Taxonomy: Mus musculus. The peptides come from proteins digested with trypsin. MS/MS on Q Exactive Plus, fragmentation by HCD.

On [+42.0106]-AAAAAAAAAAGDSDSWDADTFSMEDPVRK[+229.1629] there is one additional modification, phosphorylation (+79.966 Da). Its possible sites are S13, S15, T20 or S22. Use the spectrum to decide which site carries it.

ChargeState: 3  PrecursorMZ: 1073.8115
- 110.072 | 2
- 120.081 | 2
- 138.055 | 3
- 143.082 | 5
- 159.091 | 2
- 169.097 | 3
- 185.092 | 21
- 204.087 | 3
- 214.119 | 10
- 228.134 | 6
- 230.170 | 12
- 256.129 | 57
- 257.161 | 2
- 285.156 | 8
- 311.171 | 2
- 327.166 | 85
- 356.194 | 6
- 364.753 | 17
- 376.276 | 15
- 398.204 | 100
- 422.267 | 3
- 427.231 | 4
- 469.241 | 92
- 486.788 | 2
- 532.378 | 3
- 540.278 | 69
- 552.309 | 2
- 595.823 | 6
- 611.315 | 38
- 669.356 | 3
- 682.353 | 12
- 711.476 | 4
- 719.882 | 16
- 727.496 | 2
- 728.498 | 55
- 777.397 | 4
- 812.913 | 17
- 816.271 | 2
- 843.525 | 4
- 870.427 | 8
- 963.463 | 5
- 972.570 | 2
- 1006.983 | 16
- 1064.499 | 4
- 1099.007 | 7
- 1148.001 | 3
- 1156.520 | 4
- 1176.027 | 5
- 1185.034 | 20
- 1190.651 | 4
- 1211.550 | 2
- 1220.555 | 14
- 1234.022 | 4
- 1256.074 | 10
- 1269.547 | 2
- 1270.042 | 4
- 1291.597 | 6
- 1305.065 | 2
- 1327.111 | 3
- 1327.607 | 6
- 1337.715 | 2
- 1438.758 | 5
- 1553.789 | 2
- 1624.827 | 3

The evidence from y15++ at 1006.983 and y16++ at 1064.499 fits S13 and not S15. Evidence: y10++ at 719.882, y12++ at 812.913 and y15++ at 1006.983. Fits S13. Does not fit T20. The ion evidence from y10++ at 719.882, y12++ at 812.913 and y15++ at 1006.983 matches a modified S13 and not a modification on S22. S13 carries the modification: [+42.0106]-AAAAAAAAAAGDS[+79.9663]DSWDADTFSMEDPVRK[+229.1629].

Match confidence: secure
Explained peaks:
398.204 → b5+
469.241 → b6+
327.166 → b4+
540.278 → b7+
256.129 → b3+
728.498 → y4+
611.315 → b8+
185.092 → b2+
1185.034 → y19-H3PO4++
364.753 → y4++
812.913 → y12++
1006.983 → y15++
719.882 → y10++
376.276 → y1+
1220.555 → y20-H3PO4++
230.170 → tag ion
682.353 → b9+
1256.074 → y21-H3PO4++
214.119 → AAA internal
285.156 → AAAA internal
870.427 → y13++
1099.007 → y17-H3PO4++
1291.597 → y22-H3PO4++
228.134 → a3+
595.823 → y8++
1327.607 → y23-H3PO4++ isotope
1438.758 → y10+
963.463 → y14++
143.082 → AA internal
843.525 → y5+
1156.520 → y18-H3PO4++
1064.499 → y16++
1234.022 → y19++
1190.651 → y8+
777.397 → y11++
1270.042 → y20++ isotope
711.476 → y4-NH3+
669.356 → y9++
1327.111 → y23-H3PO4++
1624.827 → y12+
422.267 → y5++
1148.001 → y17++
532.378 → y2+
120.081 → imm. F
1337.715 → y9+
486.788 → y6++
159.091 → imm. W
552.309 → y7++
1305.065 → y21++
972.570 → y6+
1269.547 → y20++
1553.789 → y11+